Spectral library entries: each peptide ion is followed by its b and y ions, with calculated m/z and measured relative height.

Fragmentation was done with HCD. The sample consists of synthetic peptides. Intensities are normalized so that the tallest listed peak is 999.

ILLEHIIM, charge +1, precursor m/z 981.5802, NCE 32
227.175  116 b2
340.259  63 b3
469.302  71 b4
513.285  122 y4
606.361  999 b5
642.328  36 y5
719.445  671 b6
755.412  29 y6
832.529  175 b7

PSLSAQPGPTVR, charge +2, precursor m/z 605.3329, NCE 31
175.119  42 y1
185.092  213 b2
298.176  100 b3
385.208  89 b4
456.245  50 b5
472.288  22 y4
529.309  52 y5
584.304  152 b6
626.362  999 y6
738.378  14 b8
754.421  234 y7
825.458  197 y8
912.490  349 y9
1025.574  146 y10
1112.606  159 y11

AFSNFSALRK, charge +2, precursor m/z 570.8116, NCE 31
147.113  240 y1
219.113  468 b2
303.214  64 y2
306.145  103 b3
416.298  61 y3
418.243  157 y7 2+
461.759  429 y8 2+
487.335  150 y4
535.293  267 y9 2+
567.256  33 b5
574.367  611 y5
721.436  535 y6
835.478  378 y7
922.510  999 y8